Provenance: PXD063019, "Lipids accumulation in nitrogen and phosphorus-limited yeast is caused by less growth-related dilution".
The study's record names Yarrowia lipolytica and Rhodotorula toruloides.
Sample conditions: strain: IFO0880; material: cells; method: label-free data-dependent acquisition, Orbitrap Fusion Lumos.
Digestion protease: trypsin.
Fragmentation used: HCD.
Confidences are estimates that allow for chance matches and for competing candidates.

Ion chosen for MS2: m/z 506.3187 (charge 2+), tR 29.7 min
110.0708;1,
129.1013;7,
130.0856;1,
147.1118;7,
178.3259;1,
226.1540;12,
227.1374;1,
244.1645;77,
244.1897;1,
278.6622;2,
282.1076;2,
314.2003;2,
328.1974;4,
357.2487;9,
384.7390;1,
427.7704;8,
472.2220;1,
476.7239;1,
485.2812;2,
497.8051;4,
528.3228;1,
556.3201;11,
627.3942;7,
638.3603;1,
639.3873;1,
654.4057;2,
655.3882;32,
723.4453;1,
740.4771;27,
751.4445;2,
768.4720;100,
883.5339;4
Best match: RLSQAVLPK
ID confidence: 99%
Close rivals: -
Calculated mass: 1010.6237 Da | Error: -0.8 ppm | Intensity explained: 92% | Bond coverage: 5 of 8 | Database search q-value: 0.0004 | Observed mass: 1010.623 Da
Peak labels:
129.1013 y1-H2O
130.0856 y1-NH3
147.1118 y1
226.1540 y2-H2O
227.1374 y2-NH3
244.1645 y2
278.6622 b5(2+)
328.1974 b6(2+)
357.2487 y3
384.7390 b7(2+)
485.2812 b4
497.8051 prec-NH3(2+)
528.3228 a5
556.3201 b5
627.3942 a6
638.3603 b6-NH3
655.3882 b6
740.4771 a7
751.4445 b7-NH3
768.4720 b7